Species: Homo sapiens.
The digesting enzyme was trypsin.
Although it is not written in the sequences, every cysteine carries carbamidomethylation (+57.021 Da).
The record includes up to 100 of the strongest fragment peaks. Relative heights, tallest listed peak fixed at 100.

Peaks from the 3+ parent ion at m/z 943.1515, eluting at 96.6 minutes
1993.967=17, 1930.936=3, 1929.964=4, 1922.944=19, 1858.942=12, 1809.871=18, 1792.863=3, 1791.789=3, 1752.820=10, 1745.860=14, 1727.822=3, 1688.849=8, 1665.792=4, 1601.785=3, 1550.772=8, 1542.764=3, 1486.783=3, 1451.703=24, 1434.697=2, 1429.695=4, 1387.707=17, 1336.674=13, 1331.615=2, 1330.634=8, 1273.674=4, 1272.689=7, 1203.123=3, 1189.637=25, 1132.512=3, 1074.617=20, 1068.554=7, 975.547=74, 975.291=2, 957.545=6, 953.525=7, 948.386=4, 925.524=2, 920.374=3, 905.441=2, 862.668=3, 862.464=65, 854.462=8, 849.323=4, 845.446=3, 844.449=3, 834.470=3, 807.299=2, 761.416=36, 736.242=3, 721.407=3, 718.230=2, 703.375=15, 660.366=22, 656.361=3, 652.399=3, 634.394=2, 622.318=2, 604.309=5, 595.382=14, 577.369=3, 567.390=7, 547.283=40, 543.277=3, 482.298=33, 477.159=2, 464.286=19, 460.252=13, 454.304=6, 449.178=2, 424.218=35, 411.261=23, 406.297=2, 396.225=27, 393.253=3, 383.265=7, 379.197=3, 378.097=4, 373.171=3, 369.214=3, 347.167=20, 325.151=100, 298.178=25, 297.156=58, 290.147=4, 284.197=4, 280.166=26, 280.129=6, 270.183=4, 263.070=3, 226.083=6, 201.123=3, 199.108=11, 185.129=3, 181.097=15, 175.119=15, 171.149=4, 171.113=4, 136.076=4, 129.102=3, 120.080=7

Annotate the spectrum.
171.113 is LG internal, 175.119 is y1, 181.097 is PT-H2O internal, 185.129 is LA internal, 199.108 is PT internal, 201.123 is TV internal, 226.083 is b2, 263.070 is DM[Oxidation] internal, 280.166 is VPT-H2O internal, 284.197 is VLA internal, 290.147 is y2, 297.156 is a3, 298.178 is VPT internal, 325.151 is b3, 347.167 is y3, 373.171 is LGSD internal, 378.097 is DM[Oxidation]D internal, 396.225 is a4, 411.261 is PTVL internal, 424.218 is b4, 460.252 is y4, 482.298 is PTVLA internal, 547.283 is y5, 595.382 is PTVLAL internal, 604.309 is b6-H2O, 622.318 is b6, 660.366 is y6, 703.375 is b7-H2O, 761.416 is y7, 834.470 is b8, 844.449 is y8-H2O, 845.446 is y8-NH3, 862.464 is y8, 957.545 is y9-H2O, 975.547 is y9, 1074.617 is y10, 1189.637 is y11, 1336.674 is y12, 1387.707 is y13-CH4SO, 1451.703 is y13, 1486.783 is y14-CH4SO, 1550.772 is y14, 1665.792 is y15, 1745.860 is y17-CH4SO, 1752.820 is y16, 1809.871 is y17, 1858.942 is y18-CH4SO, 1922.944 is y18, 1929.964 is y19-CH4SO, 1993.967 is y19

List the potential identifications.
[Gln->pyro-Glu]-QNVVPTVLALGSDVDM[Oxidation]DVLTTLSLGDR
Posterior probability: 0.99

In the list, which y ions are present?
y1, y2, y3, y4, y5, y6, y7, y8, y9, y10, y11, y12, y13, y14, y15, y16, y17, y18 and y19.